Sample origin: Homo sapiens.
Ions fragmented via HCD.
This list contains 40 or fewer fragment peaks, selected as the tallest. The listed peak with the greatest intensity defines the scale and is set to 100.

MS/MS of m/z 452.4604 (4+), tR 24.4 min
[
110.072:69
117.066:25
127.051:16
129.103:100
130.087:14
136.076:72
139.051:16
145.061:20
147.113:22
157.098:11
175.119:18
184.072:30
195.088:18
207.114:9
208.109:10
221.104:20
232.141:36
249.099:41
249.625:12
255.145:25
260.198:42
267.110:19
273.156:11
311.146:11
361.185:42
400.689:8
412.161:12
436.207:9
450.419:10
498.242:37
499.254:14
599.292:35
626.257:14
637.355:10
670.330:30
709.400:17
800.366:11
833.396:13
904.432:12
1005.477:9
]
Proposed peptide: GSGVGSGHYTAYATHEGR 99%
Calculated monoisotopic mass: 1805.8081 Da; Bond coverage: 10 of 17; Source protein: Ubiquitin carboxyl-terminal hydrolase 3 (USP3, Q9Y6I4); Protein's organism: Homo sapiens; Measured neutral mass: 1805.812 Da; Order not shown by the fragments: G1-S2, G3-Y9
Interpreted peaks: 175.119 -> y1, 232.141 -> y2, 361.185 -> y3, 498.242 -> y4, 249.625 -> y4(2+), 599.292 -> y5, 670.330 -> y6, 833.396 -> y7, 904.432 -> y8, 1005.477 -> y9, 145.061 -> b2, 127.051 -> b2-H2O, 184.072 -> b3-H2O, 311.146 -> b8-H2O(2+), 117.066 -> a2, 129.103 -> int(GV-CO), 157.098 -> int(GV), 195.088 -> int(GH), 249.099 -> int(HE-H2O), 267.110 -> int(HE), 110.072 -> imm(H), 136.076 -> imm(Y)